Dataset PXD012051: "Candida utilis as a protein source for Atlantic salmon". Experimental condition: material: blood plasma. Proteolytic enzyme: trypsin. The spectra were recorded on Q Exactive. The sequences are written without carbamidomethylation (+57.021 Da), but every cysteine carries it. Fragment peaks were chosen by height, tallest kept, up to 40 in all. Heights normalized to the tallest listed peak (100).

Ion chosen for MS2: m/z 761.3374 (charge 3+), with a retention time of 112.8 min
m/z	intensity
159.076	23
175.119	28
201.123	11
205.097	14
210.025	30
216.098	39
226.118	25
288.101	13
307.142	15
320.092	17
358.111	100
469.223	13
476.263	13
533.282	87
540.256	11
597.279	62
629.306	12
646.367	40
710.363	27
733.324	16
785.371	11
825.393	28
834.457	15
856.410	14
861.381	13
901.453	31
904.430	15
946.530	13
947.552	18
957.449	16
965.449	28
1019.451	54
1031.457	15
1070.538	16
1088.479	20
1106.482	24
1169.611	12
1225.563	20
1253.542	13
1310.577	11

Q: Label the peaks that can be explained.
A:
| m/z | ion |
|---|---|
| 175.119 | y1 |
| 469.223 | y3 |
| 540.256 | y4 |
| 597.279 | y5 |
| 710.363 | y6 |
| 825.393 | y7 |
| 159.076 | b2 |
| 216.098 | b3 |
| 629.306 | b7 |
| 904.430 | b10 |
| 1019.451 | b11 |
| 1106.482 | b12 |
| 1253.542 | b13 |
| 1310.577 | b14 |
| 476.263 | y4-CH4SO |
| 533.282 | y5-CH4SO |
| 646.367 | y6-CH4SO |
| 965.449 | y9-CH4SO |
| 1088.479 | b12-H2O |
| 1225.563 | a13 |
| 320.092 | internal-GM[Oxidation]D |

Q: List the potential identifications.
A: TGGAADRFGADSFGM[Oxidation]DLGAFM[Oxidation]R
Confidence in the match: 0.99

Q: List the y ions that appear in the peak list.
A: y1, y3, y4, y5, y6 and y7.